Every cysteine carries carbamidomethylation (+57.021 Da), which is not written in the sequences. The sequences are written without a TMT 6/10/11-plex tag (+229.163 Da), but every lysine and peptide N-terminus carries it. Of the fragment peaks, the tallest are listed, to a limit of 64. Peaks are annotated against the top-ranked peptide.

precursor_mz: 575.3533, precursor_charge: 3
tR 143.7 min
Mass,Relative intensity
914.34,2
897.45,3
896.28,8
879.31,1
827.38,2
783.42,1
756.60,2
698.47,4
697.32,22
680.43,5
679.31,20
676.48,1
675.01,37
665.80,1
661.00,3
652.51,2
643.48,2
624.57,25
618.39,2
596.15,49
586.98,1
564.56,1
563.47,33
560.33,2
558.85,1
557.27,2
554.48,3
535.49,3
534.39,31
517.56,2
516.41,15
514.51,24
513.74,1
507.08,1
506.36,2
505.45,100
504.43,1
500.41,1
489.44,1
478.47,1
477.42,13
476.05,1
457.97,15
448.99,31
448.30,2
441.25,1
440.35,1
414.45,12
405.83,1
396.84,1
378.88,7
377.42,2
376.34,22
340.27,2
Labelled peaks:
376.34,y1
477.42,y2
534.39,y3
697.32,y4
643.48,b5
378.88,b6++
414.45,b7++
457.97,b8++
514.51,b9++
596.15,b10++
624.57,b11++
675.01,b12++
516.41,y3-H2O
618.39,y10-H2O++
554.48,b4-H2O
505.45,b9-H2O++
448.99,b8-H2O++ or y6++
377.42,y1 M+1
478.47,y2 M+1
517.56,y3-H2O M+1
535.49,y3 M+1
698.47,y4 M+1
Peptide call: AAVTALASLYGTK
How sure: probable
Not ruled out: none close
Elemental formula: C73[13C]8H136N16[15N]2O22
Calculated monoisotopic mass: 1723.0286 Da
Error: +5.5 ppm
Matched intensity: 79%
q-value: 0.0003
Protein's organism: Homo sapiens
Measured neutral mass: 1723.038 Da
Residues whose order the peaks leave open: A1-A5

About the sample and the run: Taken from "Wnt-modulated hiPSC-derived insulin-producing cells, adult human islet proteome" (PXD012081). Organism(s): Homo sapiens. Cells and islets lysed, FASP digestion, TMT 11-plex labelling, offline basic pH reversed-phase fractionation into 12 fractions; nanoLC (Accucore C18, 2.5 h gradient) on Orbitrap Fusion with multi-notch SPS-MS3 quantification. The sample: run type: fraction series; material: hiPSC-derived pancreatic endocrine cells and adult pancreatic islets (mixed in TMT pool); extract: basic pH reversed-phase peptide fraction. Protease for the digest: trypsin. Fragmentation: CID; instrument: Orbitrap Fusion. Fragment m/z values are accurate only to about 0.5.